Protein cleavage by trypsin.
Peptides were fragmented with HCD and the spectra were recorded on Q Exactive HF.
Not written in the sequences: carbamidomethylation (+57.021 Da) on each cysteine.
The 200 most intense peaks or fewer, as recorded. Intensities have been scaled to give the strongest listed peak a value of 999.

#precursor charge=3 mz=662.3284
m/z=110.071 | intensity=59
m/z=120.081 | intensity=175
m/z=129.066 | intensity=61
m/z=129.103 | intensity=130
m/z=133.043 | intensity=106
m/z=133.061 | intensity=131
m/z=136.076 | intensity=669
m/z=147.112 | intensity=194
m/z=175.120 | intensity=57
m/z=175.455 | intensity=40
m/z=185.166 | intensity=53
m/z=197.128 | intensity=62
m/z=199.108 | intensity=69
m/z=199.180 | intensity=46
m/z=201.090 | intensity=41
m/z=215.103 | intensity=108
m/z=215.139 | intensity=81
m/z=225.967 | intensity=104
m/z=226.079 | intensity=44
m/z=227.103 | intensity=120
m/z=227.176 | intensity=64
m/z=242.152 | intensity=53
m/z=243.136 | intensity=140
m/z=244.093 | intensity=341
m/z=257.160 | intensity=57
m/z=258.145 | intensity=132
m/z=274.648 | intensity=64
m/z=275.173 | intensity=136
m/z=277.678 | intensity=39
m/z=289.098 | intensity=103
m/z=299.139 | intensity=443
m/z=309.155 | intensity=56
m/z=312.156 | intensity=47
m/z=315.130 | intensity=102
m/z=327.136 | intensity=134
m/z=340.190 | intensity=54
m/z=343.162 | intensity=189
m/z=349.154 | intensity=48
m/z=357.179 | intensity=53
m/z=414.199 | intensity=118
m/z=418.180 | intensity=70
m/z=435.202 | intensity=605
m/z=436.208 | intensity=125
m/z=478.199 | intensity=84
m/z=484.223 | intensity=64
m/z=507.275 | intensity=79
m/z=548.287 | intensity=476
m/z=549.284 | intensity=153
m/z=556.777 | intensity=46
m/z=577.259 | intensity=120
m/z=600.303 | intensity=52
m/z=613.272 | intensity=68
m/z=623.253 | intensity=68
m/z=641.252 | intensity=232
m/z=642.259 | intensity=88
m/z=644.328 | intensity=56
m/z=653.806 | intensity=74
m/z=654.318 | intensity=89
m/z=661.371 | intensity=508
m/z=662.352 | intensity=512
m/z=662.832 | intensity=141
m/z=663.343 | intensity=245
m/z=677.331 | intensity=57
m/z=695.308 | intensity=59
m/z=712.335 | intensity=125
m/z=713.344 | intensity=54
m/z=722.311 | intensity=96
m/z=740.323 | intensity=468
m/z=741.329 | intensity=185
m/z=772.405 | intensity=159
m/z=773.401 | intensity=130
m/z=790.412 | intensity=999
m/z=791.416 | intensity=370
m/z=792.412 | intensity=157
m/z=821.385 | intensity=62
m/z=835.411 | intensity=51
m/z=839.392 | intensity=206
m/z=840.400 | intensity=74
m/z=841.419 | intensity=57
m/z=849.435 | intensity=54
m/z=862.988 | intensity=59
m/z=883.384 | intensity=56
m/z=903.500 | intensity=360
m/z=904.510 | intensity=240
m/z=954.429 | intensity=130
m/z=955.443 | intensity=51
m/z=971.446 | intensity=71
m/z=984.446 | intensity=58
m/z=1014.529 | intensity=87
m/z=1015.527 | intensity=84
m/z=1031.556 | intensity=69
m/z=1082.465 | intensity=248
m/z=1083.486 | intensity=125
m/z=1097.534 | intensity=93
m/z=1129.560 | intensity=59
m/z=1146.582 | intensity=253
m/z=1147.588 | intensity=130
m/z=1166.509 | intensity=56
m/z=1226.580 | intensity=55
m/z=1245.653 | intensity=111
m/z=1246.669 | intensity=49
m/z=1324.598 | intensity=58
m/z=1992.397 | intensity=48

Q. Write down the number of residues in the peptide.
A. It has 17 residues.

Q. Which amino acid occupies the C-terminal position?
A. K, lysine.

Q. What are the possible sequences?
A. YYGGAEVVDQIELLCQK - very strong, 99%

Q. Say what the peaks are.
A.
790.412,y6
136.076,Imm-Y
435.202,y3
548.287,y4
740.323,b7
299.139,a2
791.416,y6+i
903.500,y7
244.093,internal-DQ
1146.582,y9
1082.465,b10
904.510,y7+i
641.252,b6
839.392,b8
147.112,y1
343.162,internal-VDQ
741.329,b7+i
772.405,y6-H2O
243.136,internal-IE
275.173,y2
327.136,b2
258.145,y2-NH3
1147.588,y9+i
129.103,y1-H2O
954.429,b9
712.335,a7
436.208,y3+i
1245.653,y10
215.103,internal-VD
133.043,Imm-C(cam)
289.098,internal-CQ
315.130,internal-GGAE
722.311,b7-H2O
642.259,b6+i
1014.529,y8-NH3
1015.527,y8-NH3+i
215.139,internal-IE-CO
507.275,y8-H2O²⁺
840.400,b8+i
418.180,y3-NH3
1031.556,y8
623.253,b6-H2O
274.648,y4²⁺
227.176,internal-LL
821.385,b8-H2O
129.066,internal-GA
1129.560,y9-NH3
1324.598,b12
257.160,y2-H2O
713.344,a7+i
242.152,internal-QI
357.179,internal-DQI
199.180,internal-LL-CO